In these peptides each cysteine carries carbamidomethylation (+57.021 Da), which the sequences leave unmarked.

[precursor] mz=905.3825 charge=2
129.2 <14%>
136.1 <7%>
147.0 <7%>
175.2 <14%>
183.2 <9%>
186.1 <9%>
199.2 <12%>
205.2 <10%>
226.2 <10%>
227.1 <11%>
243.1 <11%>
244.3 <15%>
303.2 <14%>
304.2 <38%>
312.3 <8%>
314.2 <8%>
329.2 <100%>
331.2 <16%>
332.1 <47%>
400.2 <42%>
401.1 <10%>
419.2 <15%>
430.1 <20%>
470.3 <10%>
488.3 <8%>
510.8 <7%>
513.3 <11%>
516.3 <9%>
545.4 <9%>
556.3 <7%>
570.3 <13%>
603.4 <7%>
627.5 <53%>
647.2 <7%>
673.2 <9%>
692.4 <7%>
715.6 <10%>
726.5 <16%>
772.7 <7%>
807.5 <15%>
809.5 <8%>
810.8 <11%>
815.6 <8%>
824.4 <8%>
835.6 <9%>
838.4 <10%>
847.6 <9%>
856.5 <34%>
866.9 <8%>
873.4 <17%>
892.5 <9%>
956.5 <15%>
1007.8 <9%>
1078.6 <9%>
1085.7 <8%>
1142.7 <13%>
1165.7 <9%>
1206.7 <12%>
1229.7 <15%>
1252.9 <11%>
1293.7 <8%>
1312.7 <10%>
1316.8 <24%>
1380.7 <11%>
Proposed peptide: S(+79.97)YVSSGEM(+15.99)M(+15.99)VGGLAPGR (confident)
Modified residues: phosphorylation on S1, oxidation on M8 and oxidation on M9
Formula: C71H117N20O29PS2
Precursor mass error: +1.7 ppm
Explained intensity: 52%
Cleavages seen: 13 of 16
Taxon: Homo sapiens
Order not fixed by the main ion series: S1-Y2, G6-E7, P15-G16
What each peak is: Y immonium at 136.1, y1 at 175.2, a2 at 303.2, y3 at 329.2, b2 at 331.2, b3-H3PO4 at 332.1, y4 at 400.2, y4 M+1 at 401.1, b4-H3PO4 at 419.2, b3 at 430.1, y10²⁺ at 510.8, y5 at 513.3, y6 at 570.3, y7 at 627.5, y13²⁺ at 647.2, b7-H3PO4 at 692.4, y8 at 726.5, precursor-H3PO4²⁺ at 856.5, y9 at 873.4, y12 at 1206.7, y13 at 1293.7, b13-H3PO4 at 1312.7, y14 at 1380.7

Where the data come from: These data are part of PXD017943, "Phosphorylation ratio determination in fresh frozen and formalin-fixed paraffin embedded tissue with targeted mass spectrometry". Sample from Homo sapiens. The sample: material: formalin-fixed paraffin-embedded brain tissue; clinical group: glioblastoma multiforme. Mass spectrometer: Orbitrap Fusion Lumos. Fragment tolerance: 0.5 m/z.